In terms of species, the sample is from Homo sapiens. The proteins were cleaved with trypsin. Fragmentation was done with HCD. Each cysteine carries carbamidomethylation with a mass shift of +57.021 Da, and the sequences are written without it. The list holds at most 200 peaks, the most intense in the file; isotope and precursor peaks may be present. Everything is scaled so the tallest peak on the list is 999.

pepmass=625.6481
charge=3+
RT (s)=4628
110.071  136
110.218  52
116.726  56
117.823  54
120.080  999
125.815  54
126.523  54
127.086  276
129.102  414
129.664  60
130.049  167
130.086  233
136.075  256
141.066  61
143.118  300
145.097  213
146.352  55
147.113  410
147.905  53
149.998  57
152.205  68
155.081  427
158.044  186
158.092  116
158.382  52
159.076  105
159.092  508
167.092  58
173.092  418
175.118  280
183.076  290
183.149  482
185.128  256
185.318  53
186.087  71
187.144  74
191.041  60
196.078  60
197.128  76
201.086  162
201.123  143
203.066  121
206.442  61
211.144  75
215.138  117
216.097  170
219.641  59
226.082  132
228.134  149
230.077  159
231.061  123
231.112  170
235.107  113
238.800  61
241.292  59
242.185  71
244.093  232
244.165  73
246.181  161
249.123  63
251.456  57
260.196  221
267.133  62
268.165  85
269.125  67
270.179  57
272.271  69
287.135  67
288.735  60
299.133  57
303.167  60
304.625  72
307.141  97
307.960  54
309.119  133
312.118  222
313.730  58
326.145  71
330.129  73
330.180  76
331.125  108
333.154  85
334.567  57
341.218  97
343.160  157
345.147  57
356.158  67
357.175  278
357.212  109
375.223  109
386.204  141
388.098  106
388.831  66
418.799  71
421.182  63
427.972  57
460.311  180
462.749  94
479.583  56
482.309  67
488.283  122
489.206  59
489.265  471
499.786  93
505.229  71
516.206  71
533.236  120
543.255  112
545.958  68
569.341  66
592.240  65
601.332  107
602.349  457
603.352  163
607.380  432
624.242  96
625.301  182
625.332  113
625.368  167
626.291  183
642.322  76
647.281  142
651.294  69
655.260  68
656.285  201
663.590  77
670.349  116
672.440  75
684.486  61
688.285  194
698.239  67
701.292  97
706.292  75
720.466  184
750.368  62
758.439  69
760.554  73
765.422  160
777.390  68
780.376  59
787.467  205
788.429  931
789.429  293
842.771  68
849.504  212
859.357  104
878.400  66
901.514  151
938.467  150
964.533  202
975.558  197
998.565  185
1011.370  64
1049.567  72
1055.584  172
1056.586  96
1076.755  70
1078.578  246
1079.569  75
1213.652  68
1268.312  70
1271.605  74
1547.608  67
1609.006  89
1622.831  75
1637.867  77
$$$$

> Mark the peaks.
147.113 -> y1+, 246.181 -> y2+, 375.223 -> y3+, 489.265 -> y4+, 602.349 -> y5+, 788.429 -> y6+, 901.514 -> y7+, 998.565 -> y8+, 499.786 -> y8++, 1055.584 -> y9+, 1213.652 -> y11+, 201.086 -> b2+, 330.129 -> b3+, 129.102 -> y1-H2O+, 130.086 -> y1-NH3+, 357.212 -> y3-H2O+, 386.204 -> y6-NH3++, 183.076 -> b2-H2O+, 312.118 -> b3-H2O+, 516.206 -> b5-H2O+, 701.292 -> b7-H2O+, 859.357 -> b9-H2O+, 173.092 -> a2+, 216.097 -> int GTG, 268.165 -> int GPI, 269.125 -> int QGT-H2O, 287.135 -> int QGT, 333.154 -> int FGQ, 343.160 -> int NEV, 357.175 -> int LNE, 543.255 -> int WLNE, 120.080 -> imm F, 159.092 -> imm W, 603.352 -> y5+ M+1, 789.429 -> y6+ M+1, 1056.586 -> y9+ M+1

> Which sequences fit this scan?
EAEFGQGTGPIWLNEVK
P(correct): 0.99
Other contenders: none found

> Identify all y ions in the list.
y1, y2, y3, y4, y5, y6, y7, y8, y9 and y11.

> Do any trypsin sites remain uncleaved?
There are none.

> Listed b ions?
b2 and b3.

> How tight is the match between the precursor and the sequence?
The calculated m/z comes out at 625.6476, for an error of +0.8 ppm.